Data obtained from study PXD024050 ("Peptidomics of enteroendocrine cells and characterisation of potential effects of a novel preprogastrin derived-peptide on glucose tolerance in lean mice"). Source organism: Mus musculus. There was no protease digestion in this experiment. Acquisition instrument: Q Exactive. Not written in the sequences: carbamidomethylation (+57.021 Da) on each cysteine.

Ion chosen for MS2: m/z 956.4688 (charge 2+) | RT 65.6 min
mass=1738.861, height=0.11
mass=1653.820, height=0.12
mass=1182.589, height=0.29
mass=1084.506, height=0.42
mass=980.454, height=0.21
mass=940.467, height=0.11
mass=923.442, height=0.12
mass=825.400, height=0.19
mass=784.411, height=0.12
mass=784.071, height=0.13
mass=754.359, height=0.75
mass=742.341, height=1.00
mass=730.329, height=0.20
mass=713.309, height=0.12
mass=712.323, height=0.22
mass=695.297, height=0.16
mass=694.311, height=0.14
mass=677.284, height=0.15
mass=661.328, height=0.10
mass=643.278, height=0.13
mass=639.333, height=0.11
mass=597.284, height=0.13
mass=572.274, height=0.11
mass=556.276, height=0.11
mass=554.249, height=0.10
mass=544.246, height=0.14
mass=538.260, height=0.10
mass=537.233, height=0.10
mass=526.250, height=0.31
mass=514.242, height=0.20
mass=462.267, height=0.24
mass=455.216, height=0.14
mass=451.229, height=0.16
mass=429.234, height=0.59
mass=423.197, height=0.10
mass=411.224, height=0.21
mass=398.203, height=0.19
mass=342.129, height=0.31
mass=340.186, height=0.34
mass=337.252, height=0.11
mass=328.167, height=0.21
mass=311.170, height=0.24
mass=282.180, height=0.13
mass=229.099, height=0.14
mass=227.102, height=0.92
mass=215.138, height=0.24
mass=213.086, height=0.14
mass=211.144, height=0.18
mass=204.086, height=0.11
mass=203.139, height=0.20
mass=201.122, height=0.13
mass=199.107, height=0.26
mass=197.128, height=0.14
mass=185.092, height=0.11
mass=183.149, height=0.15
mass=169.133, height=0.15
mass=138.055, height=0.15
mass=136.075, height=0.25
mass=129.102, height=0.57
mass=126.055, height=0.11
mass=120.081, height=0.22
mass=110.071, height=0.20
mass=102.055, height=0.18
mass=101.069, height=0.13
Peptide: SSPVNSSAPLAEDIDPELA (probable)
Modifications: none; Error: +6.3 ppm; Source protein: Hepatocyte growth factor-regulated tyrosine kinase substrate (Hgs, Q99LI8); Residues: 309-327; Species: Mus musculus; Neutral mass: 1910.923 Da; Order taken from the database: S1-S6, S7-A8, P9-L10, A11-D15, P16-E17, L18-A19
Fragment assignments:
mass=1738.861, height=0.11 <unassigned>
mass=1653.820, height=0.12 <unassigned>
mass=1182.589, height=0.29 <y11>
mass=1084.506, height=0.42 <unassigned>
mass=980.454, height=0.21 <unassigned>
mass=940.467, height=0.11 <b10>
mass=923.442, height=0.12 <b10-NH3>
mass=825.400, height=0.19 <unassigned>
mass=784.411, height=0.12 <unassigned>
mass=784.071, height=0.13 <unassigned>
mass=754.359, height=0.75 <y7-H2O>
mass=742.341, height=1.00 <unassigned>
mass=730.329, height=0.20 <b8>
mass=713.309, height=0.12 <b8-NH3>
mass=712.323, height=0.22 <b8-H2O>
mass=695.297, height=0.16 <unassigned>
mass=694.311, height=0.14 <unassigned>
mass=677.284, height=0.15 <unassigned>
mass=661.328, height=0.10 <unassigned>
mass=643.278, height=0.13 <unassigned>
mass=639.333, height=0.11 <y6-H2O>
mass=597.284, height=0.13 <unassigned>
mass=572.274, height=0.11 <b6>
mass=556.276, height=0.11 <unassigned>
mass=554.249, height=0.10 <b6-H2O>
mass=544.246, height=0.14 <unassigned>
mass=538.260, height=0.10 <unassigned>
mass=537.233, height=0.10 <unassigned>
mass=526.250, height=0.31 <y5-H2O>
mass=514.242, height=0.20 <unassigned>
mass=462.267, height=0.24 <unassigned>
mass=455.216, height=0.14 <internal IDPE>
mass=451.229, height=0.16 <unassigned>
mass=429.234, height=0.59 <y4>
mass=423.197, height=0.10 <unassigned>
mass=411.224, height=0.21 <y4-H2O>
mass=398.203, height=0.19 <internal SPVN>
mass=342.129, height=0.31 <internal DPE>
mass=340.186, height=0.34 <internal PEL>
mass=337.252, height=0.11 <unassigned>
mass=328.167, height=0.21 <unassigned>
mass=311.170, height=0.24 <internal PVN>
mass=282.180, height=0.13 <internal APL>
mass=229.099, height=0.14 <unassigned>
mass=227.102, height=0.92 <unassigned>
mass=215.138, height=0.24 <unassigned>
mass=213.086, height=0.14 <unassigned>
mass=211.144, height=0.18 <unassigned>
mass=204.086, height=0.11 <unassigned>
mass=203.139, height=0.20 <y2>
mass=201.122, height=0.13 <unassigned>
mass=199.107, height=0.26 <unassigned>
mass=197.128, height=0.14 <unassigned>
mass=185.092, height=0.11 <unassigned>
mass=183.149, height=0.15 <unassigned>
mass=169.133, height=0.15 <unassigned>
mass=138.055, height=0.15 <unassigned>
mass=136.075, height=0.25 <unassigned>
mass=129.102, height=0.57 <unassigned>
mass=126.055, height=0.11 <unassigned>
mass=120.081, height=0.22 <unassigned>
mass=110.071, height=0.20 <unassigned>
mass=102.055, height=0.18 <imm(E)>
mass=101.069, height=0.13 <unassigned>